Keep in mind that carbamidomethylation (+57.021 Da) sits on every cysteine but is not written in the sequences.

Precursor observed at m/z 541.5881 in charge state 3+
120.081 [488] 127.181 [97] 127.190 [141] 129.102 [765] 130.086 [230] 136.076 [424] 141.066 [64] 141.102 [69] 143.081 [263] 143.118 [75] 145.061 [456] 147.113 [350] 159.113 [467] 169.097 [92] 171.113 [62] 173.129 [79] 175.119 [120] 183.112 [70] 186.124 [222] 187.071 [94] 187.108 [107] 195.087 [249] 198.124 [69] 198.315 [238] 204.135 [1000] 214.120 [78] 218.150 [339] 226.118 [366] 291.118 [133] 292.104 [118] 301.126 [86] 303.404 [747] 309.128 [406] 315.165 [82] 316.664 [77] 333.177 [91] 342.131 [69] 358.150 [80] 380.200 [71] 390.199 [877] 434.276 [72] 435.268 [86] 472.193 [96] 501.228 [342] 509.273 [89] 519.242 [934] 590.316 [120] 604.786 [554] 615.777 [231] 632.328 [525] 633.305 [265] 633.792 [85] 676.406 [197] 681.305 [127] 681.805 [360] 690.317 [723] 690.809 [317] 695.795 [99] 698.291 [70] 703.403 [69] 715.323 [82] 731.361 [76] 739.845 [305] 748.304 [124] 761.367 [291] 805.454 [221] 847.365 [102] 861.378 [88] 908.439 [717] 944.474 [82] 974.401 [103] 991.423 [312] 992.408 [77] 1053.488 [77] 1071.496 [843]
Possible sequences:
  GSVNGHYFEIEGEGK - 0.99
Formula: C71H103N19O25
Precursor error: +3.2 ppm
Explained intensity: 70%
Bond coverage: 13 of 14
Order not shown by the fragments: G1-S2
Peak assignments:
- 120.081: F immonium
- 129.102: y(1)-H2O
- 130.086: y(1)-NH3
- 136.076: Y immonium
- 145.061: b(2)
- 147.113: y(1)
- 186.124: y(2)-H2O
- 187.071: internal-EG
- 187.108: y(2)-NH3
- 195.087: internal-GH
- 204.135: y(2)
- 214.120: internal-VN
- 226.118: b(3)-H2O
- 309.128: internal-NGH
- 315.165: y(3)-H2O
- 316.664: y(6)++
- 333.177: y(3)
- 358.150: internal-GHY
- 390.199: y(4)
- 472.193: internal-NGHY
- 501.228: y(5)-H2O
- 519.242: y(5)
- 604.786: y(10)++
- 632.328: y(6)
- 633.305: y(11)++
- 681.305: y(12)-H2O++
- 681.805: y(12)-NH3++
- 690.317: y(12)++
- 698.291: b(7)-NH3
- 715.323: b(7)
- 739.845: y(13)++
- 761.367: y(7)
- 908.439: y(8)
- 974.401: b(9)-NH3
- 991.423: b(9)
- 1053.488: y(9)-H2O
- 1071.496: y(9)

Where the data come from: The digest was prepared with trypsin. Fragmentation | HCD.